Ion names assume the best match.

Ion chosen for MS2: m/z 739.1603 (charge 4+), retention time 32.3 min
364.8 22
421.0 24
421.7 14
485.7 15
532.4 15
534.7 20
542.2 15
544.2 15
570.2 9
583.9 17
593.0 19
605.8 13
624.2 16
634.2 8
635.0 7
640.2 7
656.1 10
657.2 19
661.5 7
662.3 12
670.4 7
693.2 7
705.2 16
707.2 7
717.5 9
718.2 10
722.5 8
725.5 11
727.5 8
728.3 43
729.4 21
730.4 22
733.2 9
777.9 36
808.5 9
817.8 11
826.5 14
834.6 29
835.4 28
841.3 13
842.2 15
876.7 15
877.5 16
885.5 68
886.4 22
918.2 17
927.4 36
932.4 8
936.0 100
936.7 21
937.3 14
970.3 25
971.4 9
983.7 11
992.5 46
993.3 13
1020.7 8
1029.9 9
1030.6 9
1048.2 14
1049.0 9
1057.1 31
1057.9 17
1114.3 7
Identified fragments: 534.7 y7++, 544.2 b3, 570.2 y8++, 640.2 y5, 657.2 b4, 670.4 y10++, 728.3 b5, 729.4 b5 13C, 777.9 y12++, 834.6 y13++, 841.3 b6, 885.5 y14++, 936.0 y15++, 970.3 b7, 971.4 b7 13C, 992.5 y16++, 1057.1 y17++
Putative peptide: (tmt)-SVQLAIEITTNSQEAAAK(tmt)HEAQR
Match probability: 99%
PTMs: a TMT 6/10/11-plex tag on the N-terminus and a TMT 6/10/11-plex tag on K18
Formula: C120[13C]8H215N35[15N]2O42
Monoisotopic mass: 2952.6034 Da
Precursor mass error: +2.9 ppm
Share of listed intensity explained: 44%
Backbone bonds with an ion: 13 of 22
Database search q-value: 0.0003

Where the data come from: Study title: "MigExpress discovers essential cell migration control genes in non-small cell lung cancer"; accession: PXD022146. Sample organism: Homo sapiens. Experimental condition: material: cultured cells (cell lysate); medium: RPMI with 10% FBS. The digestion used trypsin. Precursors were fragmented using CID; instrument: Orbitrap Fusion Lumos. Fragment tolerance: 0.5 m/z.